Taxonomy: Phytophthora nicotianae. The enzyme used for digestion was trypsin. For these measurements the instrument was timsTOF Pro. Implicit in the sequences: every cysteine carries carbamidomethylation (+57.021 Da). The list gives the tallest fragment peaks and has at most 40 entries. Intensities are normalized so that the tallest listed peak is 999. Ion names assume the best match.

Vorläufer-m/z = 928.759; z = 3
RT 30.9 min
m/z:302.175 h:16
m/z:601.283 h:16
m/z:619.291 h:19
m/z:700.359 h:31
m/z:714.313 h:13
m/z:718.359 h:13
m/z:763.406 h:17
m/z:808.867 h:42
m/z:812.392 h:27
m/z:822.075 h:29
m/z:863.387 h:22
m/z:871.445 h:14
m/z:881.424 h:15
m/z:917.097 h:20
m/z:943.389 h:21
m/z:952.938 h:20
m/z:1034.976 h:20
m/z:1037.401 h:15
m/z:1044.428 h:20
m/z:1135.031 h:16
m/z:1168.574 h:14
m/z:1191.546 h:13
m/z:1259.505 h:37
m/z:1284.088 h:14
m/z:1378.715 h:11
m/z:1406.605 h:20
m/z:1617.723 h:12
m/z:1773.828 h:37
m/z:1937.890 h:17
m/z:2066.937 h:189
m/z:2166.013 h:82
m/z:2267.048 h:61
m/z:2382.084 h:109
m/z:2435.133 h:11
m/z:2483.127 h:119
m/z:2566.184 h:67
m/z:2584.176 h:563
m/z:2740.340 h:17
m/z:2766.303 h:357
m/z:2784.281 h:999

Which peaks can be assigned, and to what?
714.31 y6, 943.39 y8 +DN, 1044.43 y9 +T, 1259.51 y12 +SGA, 1406.61 y13 +F, 808.87 y15++ +PI, 2066.94 y18 +YMR, 2166.01 y19 +V, 2267.05 y20 +T, 2382.08 y21 +D, 1191.55 y21++, 2483.13 y22 +T, 2584.18 y23 +T, 302.18 b3 +TVT, 619.29 b6 +TDT, 718.36 b7 +V, 881.42 b8 +Y, 1168.57 b10 +MR, 1378.72 b12 +PI, 763.41 b13++ +F, 2566.18 y23-H2O, 1284.09 y23-NH3++, 601.28 b6-H2O, 700.36 b7-H2O, 2784.28 p

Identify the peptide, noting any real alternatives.
TVTTDTVYMRPIFSGATDNSNLDHE 0.90

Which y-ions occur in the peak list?
y6, y8, y9, y12, y13, y15, y18, y19, y20, y21, y22 and y23.

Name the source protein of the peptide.
Uncharacterized protein (AM588_10011086, A0A0W8DT20), residues 146 to 170; the same sequence is also encoded elsewhere (other genes: 4).

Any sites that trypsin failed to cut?
Missed sites: 0.

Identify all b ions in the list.
b3, b6, b7, b8, b10, b12 and b13.